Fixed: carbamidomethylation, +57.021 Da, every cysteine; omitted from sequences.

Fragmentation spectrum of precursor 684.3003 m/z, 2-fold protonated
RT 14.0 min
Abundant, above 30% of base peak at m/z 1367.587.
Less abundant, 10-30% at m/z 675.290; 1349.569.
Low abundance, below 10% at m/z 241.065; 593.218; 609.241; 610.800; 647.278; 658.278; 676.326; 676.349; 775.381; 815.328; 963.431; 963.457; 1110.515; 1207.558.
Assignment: CPFGMKPCQDK [0.99]
Monoisotopic mass: 1366.5832 Da | Mass error: +2.1 ppm | Intensity explained: 77% | Backbone bonds with an ion: 5 of 10
Fragment matches:
  1367.587 precursor
  675.290 precursor-H2O++
  1207.558 y(10)
  647.278 y(5)
  775.381 y(6)
  593.218 b(5)
  963.431 y(8)
  1110.515 y(9)

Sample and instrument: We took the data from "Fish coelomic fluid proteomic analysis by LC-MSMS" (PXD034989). Experimental condition: organism: Oncorhynchus mykiss. The proteins underwent trypsin digestion. Recorded on timsTOF Pro.